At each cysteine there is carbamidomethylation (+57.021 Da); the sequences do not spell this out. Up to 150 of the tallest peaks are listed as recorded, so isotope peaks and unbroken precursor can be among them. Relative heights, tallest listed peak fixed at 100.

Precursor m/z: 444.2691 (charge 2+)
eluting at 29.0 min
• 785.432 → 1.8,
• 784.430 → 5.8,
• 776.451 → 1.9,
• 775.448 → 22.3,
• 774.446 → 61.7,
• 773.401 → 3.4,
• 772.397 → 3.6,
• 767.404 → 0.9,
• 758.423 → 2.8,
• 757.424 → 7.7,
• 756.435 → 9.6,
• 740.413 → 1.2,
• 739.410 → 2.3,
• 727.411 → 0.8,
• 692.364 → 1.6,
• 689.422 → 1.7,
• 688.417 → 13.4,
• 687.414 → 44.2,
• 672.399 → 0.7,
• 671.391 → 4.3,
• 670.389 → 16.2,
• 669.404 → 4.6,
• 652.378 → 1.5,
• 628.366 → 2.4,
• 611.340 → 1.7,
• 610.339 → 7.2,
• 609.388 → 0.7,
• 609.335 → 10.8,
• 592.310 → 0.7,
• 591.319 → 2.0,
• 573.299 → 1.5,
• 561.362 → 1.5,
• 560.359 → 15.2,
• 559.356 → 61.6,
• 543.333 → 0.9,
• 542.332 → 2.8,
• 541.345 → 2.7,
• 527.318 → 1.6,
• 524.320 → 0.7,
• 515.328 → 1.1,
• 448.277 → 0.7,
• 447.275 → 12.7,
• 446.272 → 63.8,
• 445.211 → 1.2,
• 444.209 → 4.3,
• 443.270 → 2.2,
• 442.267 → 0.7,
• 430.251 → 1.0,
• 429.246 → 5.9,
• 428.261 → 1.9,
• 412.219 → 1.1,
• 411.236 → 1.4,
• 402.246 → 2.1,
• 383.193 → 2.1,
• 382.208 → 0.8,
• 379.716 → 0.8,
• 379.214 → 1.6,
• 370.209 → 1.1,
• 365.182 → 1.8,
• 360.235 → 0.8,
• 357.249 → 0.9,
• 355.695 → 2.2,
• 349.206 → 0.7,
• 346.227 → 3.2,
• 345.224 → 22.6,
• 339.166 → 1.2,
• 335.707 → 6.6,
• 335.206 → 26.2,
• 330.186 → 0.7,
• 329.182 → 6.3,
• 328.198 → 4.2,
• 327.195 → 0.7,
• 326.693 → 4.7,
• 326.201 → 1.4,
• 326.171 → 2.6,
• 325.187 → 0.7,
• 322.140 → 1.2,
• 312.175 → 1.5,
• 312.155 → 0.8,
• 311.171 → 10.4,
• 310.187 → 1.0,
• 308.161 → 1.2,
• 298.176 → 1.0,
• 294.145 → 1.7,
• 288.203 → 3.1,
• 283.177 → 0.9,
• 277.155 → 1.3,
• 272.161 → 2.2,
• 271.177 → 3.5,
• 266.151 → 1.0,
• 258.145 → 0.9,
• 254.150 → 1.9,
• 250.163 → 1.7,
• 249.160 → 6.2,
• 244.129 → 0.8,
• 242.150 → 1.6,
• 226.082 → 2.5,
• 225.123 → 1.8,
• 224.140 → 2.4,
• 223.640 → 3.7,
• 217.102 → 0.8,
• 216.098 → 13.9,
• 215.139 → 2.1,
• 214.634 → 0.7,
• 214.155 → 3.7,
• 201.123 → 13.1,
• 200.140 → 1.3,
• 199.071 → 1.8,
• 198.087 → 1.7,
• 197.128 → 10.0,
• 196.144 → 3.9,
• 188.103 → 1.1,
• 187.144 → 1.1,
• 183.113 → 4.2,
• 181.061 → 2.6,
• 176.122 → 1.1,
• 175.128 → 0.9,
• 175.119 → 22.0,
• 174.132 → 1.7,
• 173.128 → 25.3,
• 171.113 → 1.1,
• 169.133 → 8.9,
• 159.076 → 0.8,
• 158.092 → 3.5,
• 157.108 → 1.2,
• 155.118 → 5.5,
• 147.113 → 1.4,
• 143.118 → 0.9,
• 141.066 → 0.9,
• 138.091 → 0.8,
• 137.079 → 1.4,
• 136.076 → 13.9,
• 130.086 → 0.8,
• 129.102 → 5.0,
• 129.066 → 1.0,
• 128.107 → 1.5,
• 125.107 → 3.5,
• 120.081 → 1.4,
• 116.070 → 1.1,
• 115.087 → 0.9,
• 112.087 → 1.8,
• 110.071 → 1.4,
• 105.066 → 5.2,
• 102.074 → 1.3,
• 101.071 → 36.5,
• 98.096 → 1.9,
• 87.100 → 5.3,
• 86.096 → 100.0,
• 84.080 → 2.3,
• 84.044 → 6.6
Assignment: LSQLTGLR, 99%
Modified residues: none
Formula: C38H70N12O12
Calculated monoisotopic mass: 886.5236 Da
Mass error: +0.0 ppm
Matched intensity: 80%
Bond coverage: 7 of 7
Matched peaks: L/I immonium 86.096, y4 446.272, y7 774.446, y5 559.356, y6 687.414, Q immonium 101.071, y6-H2O 2+ 335.206, a2 173.128, y3 345.224, y7 13C 775.448, y1 175.119, y6-NH3 670.389, y5 13C 560.359, internal SQ 216.098, y6 13C 688.417, b2 201.123, y4 13C 447.275, b3-H2O 311.171, internal LT-H2O 197.128, y7-H2O 756.435, y7-NH3 757.424, Q-NH3 immonium 84.044, y6-H2O 2+ 13C 335.707, b3 329.182, y4-NH3 429.246, L/I immonium 13C 87.100, y6-H2O 669.404, y6-NH3 13C 671.391, y3-NH3 328.198, b2-H2O 183.113, internal QL-CO 214.155, y4 2+ 223.640, y1-NH3 158.092, y2-NH3 271.177, y3 13C 346.227, y2 288.203, y7-NH3 13C 758.423, y5-NH3 542.332, y5-H2O 541.345, internal LTG 272.161, internal LT 215.139, y4-H2O 428.261, y7 13C2 776.451, internal LTG-H2O 254.150, R-NH3 immonium 112.087, y6 13C2 689.422, internal SQ-H2O 198.087, a2 13C 174.132, internal QL 242.150, y7-NH3 2+ 379.214, b3-H2O 13C 312.175, y5 13C2 561.362, Q immonium 13C 102.074, y1-H2O 157.108, y1 13C 176.122, internal GL 171.113, internal SQ-CO 188.103, internal LT-CO 187.144, y4-NH3 13C 430.251, y5-NH3 13C 543.333, internal GL-CO 143.118, internal TG-H2O 141.066, internal TG 159.076, b3-NH3 312.155, internal SQ 13C 217.102, y7-NH3 2+ 13C 379.716, b3 13C 330.186, b4 442.267, y4 13C2 448.277, y6-NH3 13C2 672.399, y4-H2O 2+ 214.634

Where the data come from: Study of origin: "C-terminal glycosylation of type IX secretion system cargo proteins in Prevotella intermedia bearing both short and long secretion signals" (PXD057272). Species: Prevotella intermedia ATCC 25611 = DSM 20706. Sample conditions: strain: ATCC 25611; medium: brain-heart infusion and tryptic soy broth with hemin, vitamin K and cysteine; time: 24 h growth. Digestion: trypsin. The instrument in this experiment was Orbitrap Fusion Lumos.